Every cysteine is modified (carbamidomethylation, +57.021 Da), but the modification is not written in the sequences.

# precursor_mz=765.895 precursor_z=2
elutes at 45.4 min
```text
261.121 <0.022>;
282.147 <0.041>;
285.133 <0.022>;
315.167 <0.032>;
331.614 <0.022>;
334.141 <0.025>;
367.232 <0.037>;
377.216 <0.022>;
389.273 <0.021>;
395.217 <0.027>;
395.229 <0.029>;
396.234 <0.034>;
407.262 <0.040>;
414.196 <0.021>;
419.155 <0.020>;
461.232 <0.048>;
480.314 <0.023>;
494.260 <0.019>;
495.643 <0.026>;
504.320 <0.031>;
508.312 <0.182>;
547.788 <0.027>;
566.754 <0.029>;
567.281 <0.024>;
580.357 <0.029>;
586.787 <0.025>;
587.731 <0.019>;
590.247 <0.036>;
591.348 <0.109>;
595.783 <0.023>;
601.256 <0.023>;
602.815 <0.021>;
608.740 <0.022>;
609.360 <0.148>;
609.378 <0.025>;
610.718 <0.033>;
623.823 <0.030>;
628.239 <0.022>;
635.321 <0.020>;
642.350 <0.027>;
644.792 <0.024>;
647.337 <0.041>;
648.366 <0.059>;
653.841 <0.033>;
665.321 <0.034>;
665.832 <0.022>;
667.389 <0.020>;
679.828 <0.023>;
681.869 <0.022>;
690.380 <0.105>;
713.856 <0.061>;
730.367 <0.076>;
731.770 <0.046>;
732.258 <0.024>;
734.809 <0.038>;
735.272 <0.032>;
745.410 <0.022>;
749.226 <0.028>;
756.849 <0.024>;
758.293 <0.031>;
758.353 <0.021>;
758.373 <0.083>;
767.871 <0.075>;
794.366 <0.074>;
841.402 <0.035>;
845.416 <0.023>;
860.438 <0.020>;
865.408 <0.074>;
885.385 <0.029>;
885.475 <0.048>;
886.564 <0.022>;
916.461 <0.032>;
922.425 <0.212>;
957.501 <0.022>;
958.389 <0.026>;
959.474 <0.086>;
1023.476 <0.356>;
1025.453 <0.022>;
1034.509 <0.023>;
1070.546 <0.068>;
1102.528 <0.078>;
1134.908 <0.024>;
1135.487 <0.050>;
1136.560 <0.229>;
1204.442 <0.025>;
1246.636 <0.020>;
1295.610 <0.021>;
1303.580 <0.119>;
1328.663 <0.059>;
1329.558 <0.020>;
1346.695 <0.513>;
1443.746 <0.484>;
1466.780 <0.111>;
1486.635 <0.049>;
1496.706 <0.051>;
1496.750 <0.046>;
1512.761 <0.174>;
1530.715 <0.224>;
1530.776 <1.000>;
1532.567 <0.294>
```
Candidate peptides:
1. SPPLLTGAM[Oxidation]SVANEK - very high
PTMs: oxidation on M9
Chemical formula: C65H111N17O23S
Share of listed intensity explained: 56%
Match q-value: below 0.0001
Observed mass: 1529.775 Da
Residues the ladder does not order: S10-V11, A12-K15
Peak annotations:
282.15 → b3
334.14 → internal M[Oxidation]SV
367.23 → a4
377.22 → b4-H2O
395.23 → b4
414.20 → internal VANE
461.23 → y4
480.31 → a5
508.31 → b5
591.35 → b6-H2O
609.36 → b6
647.34 → y6
648.37 → b7-H2O
713.86 → y14-NH3 2+
730.37 → y7-CH4SO
794.37 → y7
865.41 → y8
922.43 → y9
959.47 → y10-CH4SO
1023.48 → y10
1070.55 → b11
1136.56 → y11
1346.70 → y13
1443.75 → y14
1530.78 → p

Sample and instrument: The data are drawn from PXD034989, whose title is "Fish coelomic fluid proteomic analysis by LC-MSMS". Protease used: trypsin. Spectrometer: timsTOF Pro.